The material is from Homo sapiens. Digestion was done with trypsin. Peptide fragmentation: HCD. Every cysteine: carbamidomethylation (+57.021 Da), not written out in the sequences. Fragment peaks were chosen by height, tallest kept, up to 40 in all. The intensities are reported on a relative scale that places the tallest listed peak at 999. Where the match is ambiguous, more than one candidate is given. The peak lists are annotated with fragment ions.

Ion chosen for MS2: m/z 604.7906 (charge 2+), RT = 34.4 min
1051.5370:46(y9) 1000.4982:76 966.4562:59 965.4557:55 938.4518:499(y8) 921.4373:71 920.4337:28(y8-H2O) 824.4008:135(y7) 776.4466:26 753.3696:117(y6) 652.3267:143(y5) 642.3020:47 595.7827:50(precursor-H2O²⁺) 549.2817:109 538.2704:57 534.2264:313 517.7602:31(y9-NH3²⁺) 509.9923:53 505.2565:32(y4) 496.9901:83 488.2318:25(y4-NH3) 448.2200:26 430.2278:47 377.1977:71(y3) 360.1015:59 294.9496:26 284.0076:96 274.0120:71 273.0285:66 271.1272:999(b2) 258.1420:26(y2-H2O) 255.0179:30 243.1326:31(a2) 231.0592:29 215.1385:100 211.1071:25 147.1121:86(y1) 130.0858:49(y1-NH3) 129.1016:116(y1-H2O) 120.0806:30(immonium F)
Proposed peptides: {"(ac)-DLNATFQTEK": 0.99}
Molecular formula: C52H81N13O20; Theoretical neutral mass: 1207.5721 Da; Mass error: -4.5 ppm; Matched intensity: 62%; Bonds covered: 8 of 9; Organism: Homo sapiens; Precursor neutral mass: 1207.567 Da